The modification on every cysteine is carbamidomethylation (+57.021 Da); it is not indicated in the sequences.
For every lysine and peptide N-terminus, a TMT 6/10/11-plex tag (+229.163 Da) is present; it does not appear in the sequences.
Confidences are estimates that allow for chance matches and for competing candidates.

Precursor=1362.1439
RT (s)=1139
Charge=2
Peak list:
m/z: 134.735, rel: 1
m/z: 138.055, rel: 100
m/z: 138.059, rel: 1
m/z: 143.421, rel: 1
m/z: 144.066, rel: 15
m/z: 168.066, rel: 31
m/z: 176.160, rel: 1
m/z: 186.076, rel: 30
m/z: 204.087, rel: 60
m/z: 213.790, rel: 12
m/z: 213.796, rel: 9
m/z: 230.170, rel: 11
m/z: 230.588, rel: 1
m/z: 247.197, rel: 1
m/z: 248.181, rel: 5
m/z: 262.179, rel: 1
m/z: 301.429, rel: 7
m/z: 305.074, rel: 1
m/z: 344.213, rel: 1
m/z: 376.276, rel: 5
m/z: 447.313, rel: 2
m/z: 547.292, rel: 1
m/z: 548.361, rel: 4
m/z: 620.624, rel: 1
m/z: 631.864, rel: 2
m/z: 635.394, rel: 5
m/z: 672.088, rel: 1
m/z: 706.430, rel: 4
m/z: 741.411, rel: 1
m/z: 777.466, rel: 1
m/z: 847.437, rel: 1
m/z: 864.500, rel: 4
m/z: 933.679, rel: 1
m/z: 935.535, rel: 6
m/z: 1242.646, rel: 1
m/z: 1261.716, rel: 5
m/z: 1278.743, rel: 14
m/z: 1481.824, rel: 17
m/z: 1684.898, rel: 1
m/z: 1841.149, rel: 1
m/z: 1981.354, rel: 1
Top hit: NASAASTAK, glycosylated (about 1445 Da of glycan, composition uncertain)
Estimated confidence: probable
Precursor neutral mass: 2722.273 Da
Peak identities: ox HexNAc fragment 138.06, ox HexNAc fragment 144.07, ox HexNAc-2H2O 168.07, ox HexNAc-H2O 186.08, ox HexNAc 204.09, cleaved tag 230.17, b1 344.21, y1 376.28, y2 447.31, y3 548.36, y4 635.39, y5 706.43, Y1++ 741.41, y6 777.47, y7 864.50, y8 935.54, Y0 1278.74, Y1 1481.82, Y2 1684.90

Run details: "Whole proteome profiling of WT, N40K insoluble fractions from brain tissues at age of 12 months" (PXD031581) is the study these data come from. Taxonomy: Mus musculus. The sample: run type: fraction series; material: hippocampus; time: 12 months of age; extract: RIPA-insoluble fraction (8 M urea, 2% SDS); tmt mix: wild type and N40K transgenic; fraction: 34. The protease here was trypsin. Which instrument and fragmentation? Q Exactive HF and HCD.